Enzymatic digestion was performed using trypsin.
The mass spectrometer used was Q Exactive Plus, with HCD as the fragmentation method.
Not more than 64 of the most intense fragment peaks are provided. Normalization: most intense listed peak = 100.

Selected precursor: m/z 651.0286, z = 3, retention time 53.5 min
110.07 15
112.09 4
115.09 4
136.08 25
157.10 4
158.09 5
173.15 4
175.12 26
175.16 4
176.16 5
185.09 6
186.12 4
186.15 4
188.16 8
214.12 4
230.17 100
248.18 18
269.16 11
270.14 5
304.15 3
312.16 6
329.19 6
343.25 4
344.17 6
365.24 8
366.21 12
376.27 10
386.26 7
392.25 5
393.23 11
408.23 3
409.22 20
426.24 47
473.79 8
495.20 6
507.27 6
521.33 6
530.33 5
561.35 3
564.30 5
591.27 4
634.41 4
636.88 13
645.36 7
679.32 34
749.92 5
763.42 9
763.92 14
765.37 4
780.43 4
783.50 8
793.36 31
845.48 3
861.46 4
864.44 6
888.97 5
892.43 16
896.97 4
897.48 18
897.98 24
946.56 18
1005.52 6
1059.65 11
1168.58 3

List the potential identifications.
(tmt)-YNGDNVIYK(tmt)PPGR
ID confidence: 0.99
Also possible: none found

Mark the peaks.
{"112.09": "R-NH3 immonium", "136.08": "Y immonium", "158.09": "y(1)-NH3+", "175.12": "y(1)+", "186.12": "internal NV-CO", "214.12": "internal NV", "230.17": "tag ion", "312.16": "y(3)-NH3+", "329.19": "y(3)+", "365.24": "a(1)+", "392.25": "y(5)++", "393.23": "b(1)+", "408.23": "y(4)-H2O+", "409.22": "y(4)-NH3+", "426.24": "y(4)+", "473.79": "y(6)++", "507.27": "b(2)+", "521.33": "internal YK(tmt)", "530.33": "y(7)++", "564.30": "b(3)+", "634.41": "internal IYK(tmt)", "636.88": "y(9)++", "645.36": "prec-NH3+++", "679.32": "b(4)+", "763.42": "b(9)++", "763.92": "b(9)++ isotope", "765.37": "a(5)+", "783.50": "y(5)+", "793.36": "b(5)+", "864.44": "a(6)+", "892.43": "b(6)+", "946.56": "y(6)+", "1005.52": "b(7)+", "1059.65": "y(7)+", "1168.58": "b(8)+"}

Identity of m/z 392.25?
m/z 392.25 is identified as y(5)++, representing the last 5 residues (KPPGR), charge 2+.

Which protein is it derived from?
Endoplasmic reticulum resident protein 44 (Erp44, Q9D1Q6), residues 204 to 216.

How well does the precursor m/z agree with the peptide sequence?
Theory gives m/z 651.0316; the error is then -4.6 ppm.

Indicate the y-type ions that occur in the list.
y1, y3, y4, y5, y6, y7 and y9.